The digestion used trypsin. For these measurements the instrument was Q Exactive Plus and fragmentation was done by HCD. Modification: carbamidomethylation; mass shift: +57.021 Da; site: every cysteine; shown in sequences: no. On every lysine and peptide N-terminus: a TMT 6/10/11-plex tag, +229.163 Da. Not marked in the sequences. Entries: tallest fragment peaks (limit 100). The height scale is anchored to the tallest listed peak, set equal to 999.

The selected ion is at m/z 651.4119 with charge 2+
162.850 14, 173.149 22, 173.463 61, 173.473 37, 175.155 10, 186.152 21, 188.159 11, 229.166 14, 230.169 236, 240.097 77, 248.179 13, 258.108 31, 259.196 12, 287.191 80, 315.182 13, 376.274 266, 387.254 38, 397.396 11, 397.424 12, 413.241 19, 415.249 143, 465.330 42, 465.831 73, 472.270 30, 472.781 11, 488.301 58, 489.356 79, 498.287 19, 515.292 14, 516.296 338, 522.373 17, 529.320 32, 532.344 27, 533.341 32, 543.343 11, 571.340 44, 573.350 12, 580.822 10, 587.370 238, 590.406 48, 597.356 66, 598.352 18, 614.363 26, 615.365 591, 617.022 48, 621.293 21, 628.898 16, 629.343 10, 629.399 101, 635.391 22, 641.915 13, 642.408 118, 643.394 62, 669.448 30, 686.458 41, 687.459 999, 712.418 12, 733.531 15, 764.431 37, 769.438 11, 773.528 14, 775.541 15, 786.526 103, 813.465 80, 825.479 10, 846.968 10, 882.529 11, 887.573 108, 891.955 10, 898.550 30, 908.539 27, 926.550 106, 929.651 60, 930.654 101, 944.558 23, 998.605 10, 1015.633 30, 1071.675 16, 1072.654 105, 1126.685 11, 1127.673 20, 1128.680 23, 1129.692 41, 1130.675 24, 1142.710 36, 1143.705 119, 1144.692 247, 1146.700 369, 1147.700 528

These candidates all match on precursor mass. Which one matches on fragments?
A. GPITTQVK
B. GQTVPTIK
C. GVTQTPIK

GQTVPTIK, choice B.

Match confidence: 99%
Marked peaks:
230.169	whole tag
259.196	a1+
287.191	b1+
376.274	y1+
387.254	a2+
415.249	b2+
488.301	a3+
489.356	y2+
498.287	b3-H2O+
516.296	b3+
587.370	a4+
590.406	y3+
597.356	b4-H2O+
615.365	b4+
642.408	precursor-H2O++
669.448	y4-H2O+
687.459	y4+
712.418	b5+
786.526	y5+
813.465	b6+
887.573	y6+
898.550	a7+
908.539	b7-H2O+
926.550	b7+
998.605	y7-NH3+
1015.633	y7+